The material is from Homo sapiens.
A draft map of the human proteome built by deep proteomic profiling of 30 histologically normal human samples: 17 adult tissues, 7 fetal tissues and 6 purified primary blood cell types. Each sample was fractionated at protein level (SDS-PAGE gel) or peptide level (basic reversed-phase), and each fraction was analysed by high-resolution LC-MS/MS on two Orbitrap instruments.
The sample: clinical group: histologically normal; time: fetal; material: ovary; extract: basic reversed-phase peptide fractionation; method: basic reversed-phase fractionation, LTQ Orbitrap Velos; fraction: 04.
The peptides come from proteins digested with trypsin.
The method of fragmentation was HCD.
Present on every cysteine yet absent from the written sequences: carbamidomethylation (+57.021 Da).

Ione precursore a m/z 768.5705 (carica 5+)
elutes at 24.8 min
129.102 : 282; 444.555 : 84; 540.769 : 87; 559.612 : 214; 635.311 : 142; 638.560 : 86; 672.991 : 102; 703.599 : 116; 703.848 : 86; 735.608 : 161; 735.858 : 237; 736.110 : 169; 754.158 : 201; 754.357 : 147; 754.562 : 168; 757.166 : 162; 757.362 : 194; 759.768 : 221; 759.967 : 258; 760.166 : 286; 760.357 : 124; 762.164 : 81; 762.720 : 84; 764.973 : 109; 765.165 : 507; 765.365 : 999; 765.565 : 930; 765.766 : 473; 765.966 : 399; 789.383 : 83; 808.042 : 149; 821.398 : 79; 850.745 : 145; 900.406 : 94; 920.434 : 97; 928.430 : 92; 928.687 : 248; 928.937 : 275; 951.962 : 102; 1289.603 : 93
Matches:
1. KGGEADNLDEFLKEFENPEVPREDQQQQHQQR: 90%
PTMs: none; Calculated mass: 3837.7943 Da; Precursor error: +5.7 ppm; Explained intensity: 31%; Protein: Double-strand-break repair protein rad21 homolog (RAD21, O60216); Position in protein: 406-437; Protein's organism: Homo sapiens
Matched peaks: y8^2+ at 540.769, y12^2+ at 789.383, y13^3+ at 559.612, y15^2+ at 951.962, y16^3+ at 672.991, y19^3+ at 808.042, y20^3+ at 850.745, b9 at 900.406, b12 at 1289.603, b24^3+ at 920.434, b14-NH3^2+ at 765.365, p-NH3^5+ at 765.165